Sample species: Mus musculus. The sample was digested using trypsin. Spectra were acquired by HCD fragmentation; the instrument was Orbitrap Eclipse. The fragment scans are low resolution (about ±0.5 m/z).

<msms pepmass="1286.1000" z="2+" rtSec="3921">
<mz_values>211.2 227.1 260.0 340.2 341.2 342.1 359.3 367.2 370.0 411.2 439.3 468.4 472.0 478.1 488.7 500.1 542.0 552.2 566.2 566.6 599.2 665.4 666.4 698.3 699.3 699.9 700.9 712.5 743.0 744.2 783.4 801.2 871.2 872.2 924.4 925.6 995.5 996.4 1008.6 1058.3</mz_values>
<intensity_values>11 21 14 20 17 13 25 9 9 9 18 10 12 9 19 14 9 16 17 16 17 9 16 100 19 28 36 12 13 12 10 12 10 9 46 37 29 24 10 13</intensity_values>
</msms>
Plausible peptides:
1. AEDPEGTTEQETGGSSAPEPLEVIK (prob. 90%)
Intensity explained: 39% | Protein match: Kelch domain-containing protein 4 (Klhdc4, Q921I2) | Position in protein: 362-386 | Taxon: Mus musculus | Neutral mass: 2570.185 Da
Interpreted peaks: y2 (260.0), y3 (359.3), b5 (542.0), b6 (599.2), y6 (698.3), y6 13C (699.3), b8-H2O (783.4), b8 (801.2), y8 (924.4), y9 (995.5), b10 (1058.3)